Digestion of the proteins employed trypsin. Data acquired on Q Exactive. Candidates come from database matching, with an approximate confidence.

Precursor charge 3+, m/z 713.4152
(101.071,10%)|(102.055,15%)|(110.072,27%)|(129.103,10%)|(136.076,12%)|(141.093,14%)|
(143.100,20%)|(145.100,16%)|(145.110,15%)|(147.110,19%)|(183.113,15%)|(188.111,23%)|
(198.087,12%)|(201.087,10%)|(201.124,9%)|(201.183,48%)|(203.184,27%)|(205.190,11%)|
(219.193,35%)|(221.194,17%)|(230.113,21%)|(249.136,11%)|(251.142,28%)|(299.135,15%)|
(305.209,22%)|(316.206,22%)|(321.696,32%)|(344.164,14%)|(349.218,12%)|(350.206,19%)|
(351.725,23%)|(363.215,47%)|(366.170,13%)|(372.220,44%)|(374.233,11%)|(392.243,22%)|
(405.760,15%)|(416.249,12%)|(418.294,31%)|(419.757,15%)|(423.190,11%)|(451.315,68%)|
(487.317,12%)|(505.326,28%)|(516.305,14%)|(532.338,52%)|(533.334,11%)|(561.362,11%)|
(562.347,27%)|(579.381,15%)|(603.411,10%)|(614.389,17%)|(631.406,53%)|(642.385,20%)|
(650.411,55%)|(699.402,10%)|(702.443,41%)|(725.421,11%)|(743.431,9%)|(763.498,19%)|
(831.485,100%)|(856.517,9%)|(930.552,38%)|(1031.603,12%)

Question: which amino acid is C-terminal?
K = lysine.

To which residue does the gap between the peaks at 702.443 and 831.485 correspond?
Between the peaks lies a gap of 129.042, matching glutamate (E), for which the residue mass is 129.043.

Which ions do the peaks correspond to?
451.315 = y1 +K[+304.2054], 650.411 = y3 +AQ, 763.498 = y4 +I, 418.294 = b1 +[+304.2054]-L, 532.338 = b2 +N, 631.406 = b3 +V, 702.443 = b4 +A, 831.485 = b5 +E, 930.552 = b6 +V, 1031.603 = b7 +T, 561.362 = y2-18, 562.347 = y2-17, 603.411 = a3, 101.071 = imm. Q, 102.055 = imm. E, 305.209 = whole tag

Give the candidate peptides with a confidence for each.
[+304.2054]-LNVAEVTQSEIAQK[+304.2054]
Probability: 0.99
Other candidates: -

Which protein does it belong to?
Alpha-parvin (PARVA, Q9NVD7), residues 141 to 154.